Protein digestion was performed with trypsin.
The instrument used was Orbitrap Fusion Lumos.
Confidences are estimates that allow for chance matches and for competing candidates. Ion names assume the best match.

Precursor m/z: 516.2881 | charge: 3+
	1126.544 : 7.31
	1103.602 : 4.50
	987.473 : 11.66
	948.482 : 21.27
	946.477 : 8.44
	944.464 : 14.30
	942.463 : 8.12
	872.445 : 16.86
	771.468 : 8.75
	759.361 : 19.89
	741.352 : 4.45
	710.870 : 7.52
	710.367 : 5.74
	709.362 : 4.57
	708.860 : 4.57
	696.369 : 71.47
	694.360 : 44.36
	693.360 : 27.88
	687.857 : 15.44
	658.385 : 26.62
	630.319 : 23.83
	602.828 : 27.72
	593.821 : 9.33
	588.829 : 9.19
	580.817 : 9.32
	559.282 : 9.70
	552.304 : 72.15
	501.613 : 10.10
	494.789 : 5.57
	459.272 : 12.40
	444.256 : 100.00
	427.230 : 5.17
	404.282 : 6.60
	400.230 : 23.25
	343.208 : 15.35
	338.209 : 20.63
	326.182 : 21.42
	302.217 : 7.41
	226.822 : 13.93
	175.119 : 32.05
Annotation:
  175.119 y1
  343.208 y3
  444.256 y4
  559.282 y5
  630.319 y6
  759.361 y7
  872.445 y8
  987.473 y9
  404.282 b1
  338.209 b3^2+
  459.272 b5^2+
  494.789 b6^2+
  1103.602 b7
  552.304 b7^2+
  602.828 b8^2+
  326.182 y3-NH3
  427.230 y4-NH3
  741.352 y7-H2O
  1126.544 y10-NH3
  658.385 b3-NH3
  771.468 b4-NH3
  593.821 b8-H2O^2+
Candidates, best first:
#1 (tmtpro)-VRDIEADTPAR (prob. 0.99)
PTMs: a TMTpro tag on the N-terminus
Monoisotopic mass: 1545.8436 Da
Precursor mass error: -0.7 ppm
Backbone bonds with an ion: 9 of 10
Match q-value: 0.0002